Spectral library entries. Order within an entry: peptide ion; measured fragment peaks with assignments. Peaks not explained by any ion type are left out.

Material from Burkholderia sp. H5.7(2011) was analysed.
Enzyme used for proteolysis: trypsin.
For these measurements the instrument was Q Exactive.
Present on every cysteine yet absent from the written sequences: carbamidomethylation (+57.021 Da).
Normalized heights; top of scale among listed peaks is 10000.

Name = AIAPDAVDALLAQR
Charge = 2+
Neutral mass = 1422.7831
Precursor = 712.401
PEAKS
[101.071,728] = imm. Q
[157.134,4001] = a2
[175.118,872] = y1
[185.093,580] = internal PD-CO
[185.128,6934] = b2
[213.086,2651] = internal PD
[256.164,1046] = b3
[284.123,5220] = internal APD
[374.215,1628] = y3
[383.191,904] = internal PDAV
[487.297,2832] = y4
[498.216,963] = internal PDAVD
[584.821,6113] = y11++
[600.382,1975] = y5
[620.337,767] = y12++
[671.421,3789] = y6
[786.445,10000] = y7
[885.507,4390] = y8
[956.544,4443] = y9
[1071.574,3865] = y10
[1168.631,7354] = y11
//
Probability correct: 99%

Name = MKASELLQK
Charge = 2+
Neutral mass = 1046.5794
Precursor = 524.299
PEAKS
[84.045,776] = imm. E-H2O
[84.081,1877] = imm. K-NH3
[86.097,10000] = imm. L/I
[101.071,562] = imm. Q
[102.055,334] = imm. E
[104.053,947] = imm. M
[129.102,7793] = y1-H2O
[130.086,317] = y1-NH3
[147.113,887] = y1
[257.160,500] = y2-H2O
[258.145,703] = y2-NH3
[260.142,332] = b2
[275.172,791] = y2
[388.254,626] = y3
[401.200,348] = internal ASEL
[458.779,994] = y8++
[717.407,641] = y6
[788.449,2827] = y7
//
Probability correct: 99%

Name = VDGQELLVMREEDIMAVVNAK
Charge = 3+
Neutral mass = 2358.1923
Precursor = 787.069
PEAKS
[186.087,2556] = internal GQ
[187.107,3395] = a2
[201.122,700] = y2-NH3
[215.102,5824] = b2
[218.149,3827] = y2
[301.113,3172] = internal DGQ
[315.128,1043] = internal GQE
[315.165,2282] = y3-NH3
[332.193,5966] = y3
[382.172,683] = b4-H2O
[400.181,1181] = b4
[414.233,754] = y4-NH3
[430.156,2055] = internal DGQE
[431.261,5610] = y4
[529.220,698] = b5
[530.327,2569] = y5
[601.365,4156] = y6
[642.297,665] = b6
[687.854,741] = y12++
[732.410,4542] = y7
[738.359,674] = b7-NH3
[753.375,5000] = y13++
[802.911,6856] = y14++
[845.486,2302] = y8
[859.450,10000] = y15++
[915.990,8088] = y16++
[971.499,1023] = y17-H2O++
[980.518,6427] = y17++
[1064.534,718] = y19-NH3++
[1073.062,4710] = y19++
[1122.060,920] = y20-NH3++
[1130.577,5494] = y20++
[1514.695,908] = b13
//
Probability correct: 99%

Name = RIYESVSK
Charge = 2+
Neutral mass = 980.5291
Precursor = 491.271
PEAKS
[72.081,7160] = imm. V
[84.045,839] = imm. E-H2O
[84.081,7544] = imm. K-NH3
[86.097,682] = imm. L/I
[101.107,680] = imm. K
[102.055,2096] = imm. E
[112.087,537] = imm. R-NH3
[129.102,8740] = y1-H2O
[129.112,565] = a1
[130.086,4043] = y1-NH3
[136.076,607] = imm. Y
[147.112,5873] = y1
[216.133,3368] = y2-H2O
[234.145,10000] = y2
[433.251,517] = b3
[482.264,1715] = precursor-H2O++
[482.757,1558] = precursor-NH3++
[562.301,2804] = b4
[631.316,2396] = b5-H2O
[649.329,8049] = b5
[720.403,8368] = a6
[748.395,8102] = b6
[807.434,1995] = a7
[817.413,582] = b7-H2O
[835.428,4039] = b7
//
Probability correct: 98%

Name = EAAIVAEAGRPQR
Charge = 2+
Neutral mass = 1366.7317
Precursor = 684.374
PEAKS
[102.055,458] = a1
[112.087,475] = imm. R-NH3
[173.092,1258] = a2
[175.118,5092] = y1
[183.076,591] = b2-H2O
[201.086,3263] = b2
[226.118,1788] = internal PQ
[254.113,1433] = b3-H2O
[272.123,10000] = b3
[342.697,3289] = y6++
[357.211,2910] = a4
[367.196,1412] = b4-H2O
[371.190,789] = internal VAEA
[383.204,728] = y3-NH3
[385.208,4088] = b4
[400.228,4558] = y3
[456.282,543] = a5
[466.259,603] = b5-H2O
[484.275,1398] = b5
[492.273,1424] = y9++
[548.816,1658] = y10++
[555.315,410] = b6
[584.329,1555] = y11++
[596.323,2169] = y5-NH3
[613.345,528] = y5
[619.848,3265] = y12++
[667.364,2649] = y6-NH3
[675.364,8153] = precursor-H2O++
[796.403,2325] = y7-NH3
[813.426,1298] = y7
[867.444,4904] = y8-NH3
[884.471,3394] = y8
[966.509,4886] = y9-NH3
[968.516,2778] = b10
[983.534,2991] = y9
[1079.603,567] = y10-NH3
[1165.629,517] = a12
[1193.615,1762] = b12
[1194.620,1957] = b12 13C
//
Probability correct: 99%